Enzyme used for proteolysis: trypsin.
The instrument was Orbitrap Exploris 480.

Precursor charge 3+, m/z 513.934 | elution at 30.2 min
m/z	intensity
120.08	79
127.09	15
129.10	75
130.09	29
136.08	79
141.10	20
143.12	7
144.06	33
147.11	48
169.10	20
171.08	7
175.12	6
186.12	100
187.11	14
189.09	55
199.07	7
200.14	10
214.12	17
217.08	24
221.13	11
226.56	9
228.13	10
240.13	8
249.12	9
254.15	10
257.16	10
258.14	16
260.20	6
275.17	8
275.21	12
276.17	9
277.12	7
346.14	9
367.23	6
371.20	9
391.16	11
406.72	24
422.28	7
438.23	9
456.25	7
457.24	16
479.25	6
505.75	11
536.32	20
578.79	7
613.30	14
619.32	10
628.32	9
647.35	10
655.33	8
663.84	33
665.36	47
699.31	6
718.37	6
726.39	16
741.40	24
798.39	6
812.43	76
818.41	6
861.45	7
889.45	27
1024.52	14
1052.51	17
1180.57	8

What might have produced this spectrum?
NVAVNRGDIYYQK
Assignment confidence: very high

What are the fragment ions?
a2 (186.12) | imm Y (136.08) | y1-18 (129.10) | y1 (147.11) | y11^2+ (663.84) | y1-17 (130.09) | b2 (214.12) | y2-17 (258.14) | y8-18 (1024.52) | a3 (257.16) | y10-18^2+ (619.32) | y10^2+ (628.32) | y3 (438.23) | y11-17^2+ (655.33) | y2 (275.17) | y9^2+ (578.79)

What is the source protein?
Periplasmic component of amino acid ABC-type transporter/signal transduction system (Ferpe_1881, H9UEI7), residues 124 to 136.

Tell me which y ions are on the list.
y1, y2, y3, y9, y10 and y11.

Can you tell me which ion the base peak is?
It is a2 at m/z 186.12: the first 2 residues (NV), charge 1+, minus CO.

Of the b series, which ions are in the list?
b2.